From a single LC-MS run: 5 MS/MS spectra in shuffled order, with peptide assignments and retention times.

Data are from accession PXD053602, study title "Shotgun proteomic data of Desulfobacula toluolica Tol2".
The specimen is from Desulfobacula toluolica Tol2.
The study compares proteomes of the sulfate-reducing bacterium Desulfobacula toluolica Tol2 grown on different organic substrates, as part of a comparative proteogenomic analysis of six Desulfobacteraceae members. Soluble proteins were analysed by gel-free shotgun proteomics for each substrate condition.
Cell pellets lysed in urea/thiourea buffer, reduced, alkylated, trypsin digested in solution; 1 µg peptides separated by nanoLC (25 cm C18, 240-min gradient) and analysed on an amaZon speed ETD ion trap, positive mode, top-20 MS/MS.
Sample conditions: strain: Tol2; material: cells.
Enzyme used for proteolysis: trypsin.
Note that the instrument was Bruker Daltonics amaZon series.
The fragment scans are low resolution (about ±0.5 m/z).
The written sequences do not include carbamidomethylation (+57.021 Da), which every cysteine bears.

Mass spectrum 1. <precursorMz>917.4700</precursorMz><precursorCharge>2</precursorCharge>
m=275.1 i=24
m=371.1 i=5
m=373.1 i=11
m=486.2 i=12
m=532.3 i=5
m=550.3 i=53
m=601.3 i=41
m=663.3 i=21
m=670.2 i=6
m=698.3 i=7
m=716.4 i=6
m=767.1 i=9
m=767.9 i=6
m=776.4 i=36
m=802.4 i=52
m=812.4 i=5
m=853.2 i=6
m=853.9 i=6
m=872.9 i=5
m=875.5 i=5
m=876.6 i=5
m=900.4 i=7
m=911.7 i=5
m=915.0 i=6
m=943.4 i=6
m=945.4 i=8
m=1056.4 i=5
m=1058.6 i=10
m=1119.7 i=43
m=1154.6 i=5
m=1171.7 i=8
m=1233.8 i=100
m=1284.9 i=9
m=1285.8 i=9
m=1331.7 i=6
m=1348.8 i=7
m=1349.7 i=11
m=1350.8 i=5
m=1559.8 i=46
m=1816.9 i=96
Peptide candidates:
1. MVAALDNPFVLICDKK (0.99)
Fragment annotation: 275.1 y2 | 373.1 b4 | 486.2 b5 | 532.3 y4-H2O | 550.3 y4 | 601.3 b6 | 663.3 y5 | 698.3 b7-NH3 | 767.1 y13++ | 776.4 y6 | 802.4 y14++ | 812.4 b8 | 875.5 y7 | 1058.6 b10 | 1119.7 y9 | 1154.6 b11-NH3 | 1171.7 b11 | 1233.8 y10 | 1284.9 b12 | 1331.7 y11-NH3 | 1348.8 y11 | 1559.8 b14
Eluted at 128.7 min

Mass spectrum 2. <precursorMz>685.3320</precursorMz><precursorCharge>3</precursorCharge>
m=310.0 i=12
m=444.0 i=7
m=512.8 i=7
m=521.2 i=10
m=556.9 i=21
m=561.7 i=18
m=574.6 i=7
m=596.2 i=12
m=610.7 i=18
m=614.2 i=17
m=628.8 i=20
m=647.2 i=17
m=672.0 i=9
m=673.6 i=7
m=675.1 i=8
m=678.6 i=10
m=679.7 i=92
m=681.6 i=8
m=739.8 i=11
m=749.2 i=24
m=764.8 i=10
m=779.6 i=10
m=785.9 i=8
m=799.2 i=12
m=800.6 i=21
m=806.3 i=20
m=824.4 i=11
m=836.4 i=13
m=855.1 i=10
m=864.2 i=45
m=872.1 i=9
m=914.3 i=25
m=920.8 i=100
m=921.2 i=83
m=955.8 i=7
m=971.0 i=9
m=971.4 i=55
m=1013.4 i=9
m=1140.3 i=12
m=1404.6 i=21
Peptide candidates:
1. ITIDDGAFHAVDSSEMAFK (0.99)
Fragment annotation: 310.0 b3-H2O | 521.2 b10++ | 561.7 b11-H2O++ | 614.2 y17+++ | 628.8 b12++ | 672.0 b13++ | 679.7 p-H2O+++ | 739.8 y14-H2O++ | 749.2 y14++ | 799.2 y7 | 806.3 y15++ | 836.4 b16-H2O++ | 864.2 y16++ | 914.3 y8 | 920.8 y17++ | 971.4 y18++ | 1013.4 y9 | 1140.3 b11
Eluted at 116.2 min

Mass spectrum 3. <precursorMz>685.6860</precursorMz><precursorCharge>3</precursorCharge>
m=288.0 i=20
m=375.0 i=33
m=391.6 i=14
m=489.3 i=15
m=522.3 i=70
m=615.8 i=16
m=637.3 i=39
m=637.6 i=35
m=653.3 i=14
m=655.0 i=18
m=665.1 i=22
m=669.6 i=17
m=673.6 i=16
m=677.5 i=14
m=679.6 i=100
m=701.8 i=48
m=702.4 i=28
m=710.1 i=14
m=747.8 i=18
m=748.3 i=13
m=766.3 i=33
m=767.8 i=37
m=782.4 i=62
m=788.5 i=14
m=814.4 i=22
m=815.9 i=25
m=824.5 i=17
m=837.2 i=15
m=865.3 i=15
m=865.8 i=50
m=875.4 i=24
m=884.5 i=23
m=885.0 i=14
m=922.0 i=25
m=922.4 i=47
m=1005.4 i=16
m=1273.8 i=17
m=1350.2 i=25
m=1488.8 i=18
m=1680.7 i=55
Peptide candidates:
1. VLIVDDEKDFVEMFSLR (0.99)
Fragment annotation: 288.0 y2 | 375.0 y3 | 391.6 y6++ | 522.3 y4 | 637.3 b11++ | 653.3 y5 | 655.0 b6 | 679.6 p-H2O+++ | 701.8 b12++ | 766.3 b7-H2O | 767.8 b13++ | 782.4 y6 | 815.9 y13++ | 865.8 y14++ | 875.4 b15-H2O++ | 884.5 b15++ | 922.4 y15++ | 1680.7 b14
Eluted at 164.6 min

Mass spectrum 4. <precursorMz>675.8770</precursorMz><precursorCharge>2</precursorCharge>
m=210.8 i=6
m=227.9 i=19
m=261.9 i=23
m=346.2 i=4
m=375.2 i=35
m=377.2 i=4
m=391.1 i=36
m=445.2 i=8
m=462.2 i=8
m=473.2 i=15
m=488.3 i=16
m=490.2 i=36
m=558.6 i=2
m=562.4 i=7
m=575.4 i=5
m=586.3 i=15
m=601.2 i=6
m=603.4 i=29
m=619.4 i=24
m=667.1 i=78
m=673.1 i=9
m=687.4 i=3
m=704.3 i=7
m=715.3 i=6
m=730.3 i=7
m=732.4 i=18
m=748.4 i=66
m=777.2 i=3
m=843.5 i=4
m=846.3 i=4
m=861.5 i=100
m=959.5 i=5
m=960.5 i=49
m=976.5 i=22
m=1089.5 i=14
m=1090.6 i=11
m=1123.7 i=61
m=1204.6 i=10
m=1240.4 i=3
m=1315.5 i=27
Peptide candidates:
1. LNYVIEMLLDK (0.99)
Fragment annotation: 375.2 y3 | 391.1 b3 | 462.2 a4 | 473.2 b4-NH3 | 488.3 y4 | 490.2 b4 | 562.4 y9++ | 575.4 a5 | 586.3 b5-NH3 | 601.2 y5-H2O | 603.4 b5 | 619.4 y5 | 667.1 p-H2O++ | 704.3 a6 | 715.3 b6-NH3 | 730.3 y6-H2O | 732.4 b6 | 748.4 y6 | 843.5 y7-H2O | 846.3 b7-NH3 | 861.5 y7 | 959.5 b8-NH3 | 960.5 y8 | 976.5 b8 | 1089.5 b9 | 1090.6 b9 isotope | 1123.7 y9 | 1204.6 b10
Eluted at 152.0 min

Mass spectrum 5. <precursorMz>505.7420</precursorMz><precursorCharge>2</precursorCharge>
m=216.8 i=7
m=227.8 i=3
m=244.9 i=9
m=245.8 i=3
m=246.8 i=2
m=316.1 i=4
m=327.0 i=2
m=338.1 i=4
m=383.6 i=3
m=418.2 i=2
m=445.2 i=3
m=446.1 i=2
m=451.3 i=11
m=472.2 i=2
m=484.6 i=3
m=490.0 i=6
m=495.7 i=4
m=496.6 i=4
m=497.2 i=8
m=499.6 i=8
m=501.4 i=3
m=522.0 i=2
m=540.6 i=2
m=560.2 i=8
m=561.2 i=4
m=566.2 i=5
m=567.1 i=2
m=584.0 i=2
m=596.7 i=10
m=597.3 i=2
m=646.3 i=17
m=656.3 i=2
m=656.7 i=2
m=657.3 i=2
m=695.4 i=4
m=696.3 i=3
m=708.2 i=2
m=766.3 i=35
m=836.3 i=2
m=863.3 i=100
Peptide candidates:
1. FPAEDLYR (0.99)
Fragment annotation: 244.9 b2 | 316.1 b3 | 338.1 y2 | 383.6 y6++ | 445.2 b4 | 451.3 y3 | 560.2 b5 | 566.2 y4 | 567.1 y4 isotope | 695.4 y5 | 766.3 y6 | 836.3 b7 | 863.3 y7
Eluted at 70.1 min